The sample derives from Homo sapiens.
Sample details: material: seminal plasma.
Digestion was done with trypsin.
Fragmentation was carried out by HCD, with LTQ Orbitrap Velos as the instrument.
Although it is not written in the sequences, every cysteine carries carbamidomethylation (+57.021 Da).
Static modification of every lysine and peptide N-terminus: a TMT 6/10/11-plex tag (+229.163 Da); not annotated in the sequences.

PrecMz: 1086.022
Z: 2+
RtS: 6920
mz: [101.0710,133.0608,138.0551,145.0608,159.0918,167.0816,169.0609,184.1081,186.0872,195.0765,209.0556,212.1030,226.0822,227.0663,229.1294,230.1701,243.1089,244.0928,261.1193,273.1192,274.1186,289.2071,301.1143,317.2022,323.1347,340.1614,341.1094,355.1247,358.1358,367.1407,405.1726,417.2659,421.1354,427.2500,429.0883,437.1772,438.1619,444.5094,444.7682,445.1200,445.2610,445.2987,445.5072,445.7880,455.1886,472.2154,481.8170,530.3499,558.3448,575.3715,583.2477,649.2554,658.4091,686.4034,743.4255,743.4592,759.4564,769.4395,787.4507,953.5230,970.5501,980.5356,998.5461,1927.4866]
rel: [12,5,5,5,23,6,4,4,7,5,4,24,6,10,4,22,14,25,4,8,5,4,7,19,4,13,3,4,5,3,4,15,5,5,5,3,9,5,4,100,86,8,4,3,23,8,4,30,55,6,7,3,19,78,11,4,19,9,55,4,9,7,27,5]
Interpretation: SQIQTPNPNQDQWSGQN
Certainty: confident
Explained intensity: 72%
Bond coverage: 9 of 16
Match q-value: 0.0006
Protein match: Semenogelin-2 (SEMG2, Q02383)
Protein's organism: Homo sapiens
Observed mass: 2170.029 Da
Specificity: one end was not made by the enzyme
Fragment annotation: 101.07 = Imm-Q, 133.06 = y(1), 145.06 = internal SG, 159.09 = Imm-W, 184.11 = internal PN-CO, 186.09 = internal GQ, 212.10 = internal PN, 230.17 = whole tag, 243.11 = y(2)-H2O, 244.09 = y(2)-NH3, 261.12 = y(2), 273.12 = internal SGQ, 274.12 = internal WS, 289.21 = a(1), 301.11 = y(3)-NH3, 317.20 = b(1), 340.16 = internal PNQ, 358.14 = internal NQD, 405.17 = y(4), 417.27 = a(2), 427.25 = b(2)-H2O, 445.26 = b(2), 455.19 = internal PNQD, 530.35 = a(3), 558.34 = b(3), 583.25 = internal PNQDQ, 658.41 = a(4), 686.40 = b(4), 759.46 = a(5), 769.44 = b(5)-H2O, 787.45 = b(5), 970.55 = a(7), 980.54 = b(7)-H2O, 998.55 = b(7)